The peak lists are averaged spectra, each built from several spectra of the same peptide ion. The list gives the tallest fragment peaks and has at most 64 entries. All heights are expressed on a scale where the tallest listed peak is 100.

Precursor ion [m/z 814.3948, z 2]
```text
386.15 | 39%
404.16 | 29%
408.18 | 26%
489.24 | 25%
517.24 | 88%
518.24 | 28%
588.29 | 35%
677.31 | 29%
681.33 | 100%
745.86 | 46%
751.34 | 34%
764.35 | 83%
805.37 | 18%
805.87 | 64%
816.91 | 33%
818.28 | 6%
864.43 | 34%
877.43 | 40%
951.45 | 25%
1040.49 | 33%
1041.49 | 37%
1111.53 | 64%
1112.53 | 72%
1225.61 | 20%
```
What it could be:
#1 HEHIAYISGTSEQR - confident, 99%
PTMs: none; Chemical formula: C69H106N22O24; Bonds covered: 8 of 13
Peak assignments: 677.31 = y6, 764.35 = y7, 877.43 = y8, 1040.49 = y9, 1111.53 = y10, 681.33 = y12++, 745.86 = y13++, 404.16 = b3, 517.24 = b4, 588.29 = b5, 751.34 = b6, 864.43 = b7, 951.45 = b8, 386.15 = b3-H2O, 805.37 = p-H2O++, 805.87 = p-NH3++, 518.24 = b4 iso1, 1041.49 = y9 iso1, 1112.53 = y10 iso1

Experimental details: Organism: Zea mays. Fragmentation method: CID.